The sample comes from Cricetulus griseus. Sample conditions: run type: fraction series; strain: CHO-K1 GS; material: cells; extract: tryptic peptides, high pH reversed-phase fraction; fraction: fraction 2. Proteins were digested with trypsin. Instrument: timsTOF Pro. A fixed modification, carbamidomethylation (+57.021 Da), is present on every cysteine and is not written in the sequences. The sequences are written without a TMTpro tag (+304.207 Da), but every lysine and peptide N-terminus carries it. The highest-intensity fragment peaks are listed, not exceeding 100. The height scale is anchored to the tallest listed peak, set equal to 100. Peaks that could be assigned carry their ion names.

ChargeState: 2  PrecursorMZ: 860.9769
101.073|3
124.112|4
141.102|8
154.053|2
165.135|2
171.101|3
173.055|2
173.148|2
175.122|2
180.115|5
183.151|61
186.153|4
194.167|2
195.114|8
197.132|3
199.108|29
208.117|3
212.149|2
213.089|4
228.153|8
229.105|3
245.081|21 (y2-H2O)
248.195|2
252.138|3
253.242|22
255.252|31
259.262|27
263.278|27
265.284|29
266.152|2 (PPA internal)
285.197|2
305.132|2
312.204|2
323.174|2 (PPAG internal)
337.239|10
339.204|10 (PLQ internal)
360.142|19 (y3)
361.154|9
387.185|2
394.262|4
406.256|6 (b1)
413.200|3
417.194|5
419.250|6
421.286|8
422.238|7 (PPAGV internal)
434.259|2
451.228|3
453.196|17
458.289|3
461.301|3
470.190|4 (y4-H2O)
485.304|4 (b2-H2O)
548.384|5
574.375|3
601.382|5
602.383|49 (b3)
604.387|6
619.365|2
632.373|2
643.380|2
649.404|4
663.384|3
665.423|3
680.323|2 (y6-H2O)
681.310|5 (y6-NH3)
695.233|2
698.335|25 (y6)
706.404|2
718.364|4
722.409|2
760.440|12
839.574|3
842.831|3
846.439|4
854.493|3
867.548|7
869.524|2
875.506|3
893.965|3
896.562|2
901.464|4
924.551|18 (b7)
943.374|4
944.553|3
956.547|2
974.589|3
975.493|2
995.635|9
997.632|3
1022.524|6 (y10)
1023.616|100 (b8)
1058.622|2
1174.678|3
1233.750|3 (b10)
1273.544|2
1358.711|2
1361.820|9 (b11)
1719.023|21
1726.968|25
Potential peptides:
- TPVPPAGVPLQPED	0.99
Chemical formula: C72[13C]7H126N16[15N]2O24 | Error: +1.4 ppm | Matched intensity: 35% | Bond coverage: 7 of 13 | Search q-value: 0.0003 | Source protein: Cytochrome b-c1 complex subunit 2, mitochondrial (LOC100750822, G3IGA2) | Location: 24-37 | Organism: Cricetulus griseus | Measured neutral mass: 1719.939 Da | Cleavage: one end was not made by the enzyme | Residues the ladder does not order: P2-V3, P5-G7, P9-L10, P12-D14